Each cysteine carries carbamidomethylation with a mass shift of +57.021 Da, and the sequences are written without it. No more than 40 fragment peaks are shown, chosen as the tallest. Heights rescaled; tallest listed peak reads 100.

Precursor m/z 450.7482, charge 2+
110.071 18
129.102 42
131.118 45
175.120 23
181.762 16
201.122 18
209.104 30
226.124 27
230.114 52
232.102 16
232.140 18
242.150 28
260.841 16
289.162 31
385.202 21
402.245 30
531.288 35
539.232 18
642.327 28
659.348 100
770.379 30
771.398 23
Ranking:
* LQQELGGR, probability 99%
Formula: C37H65N13O13 | Theoretical neutral mass: 899.4825 Da | Intensity explained: 52% | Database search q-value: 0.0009 | Source protein: RUN and FYVE domain-containing protein 1 (RUFY1, Q96T51) | Neutral mass: 899.482 Da
Marked peaks:
110.071 18 none
129.102 42 none
131.118 45 none
175.120 23 y1+
181.762 16 none
201.122 18 none
209.104 30 none
226.124 27 none
230.114 52 none
232.102 16 none
232.140 18 y2+
242.150 28 b2+
260.841 16 none
289.162 31 y3+
385.202 21 y7-H2O++
402.245 30 y4+
531.288 35 y5+
539.232 18 none
642.327 28 y6-NH3+
659.348 100 y6+
770.379 30 y7-NH3+
771.398 23 none

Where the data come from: Sample: Homo sapiens. Enzymatic digestion was performed using trypsin. Fragmentation type: HCD.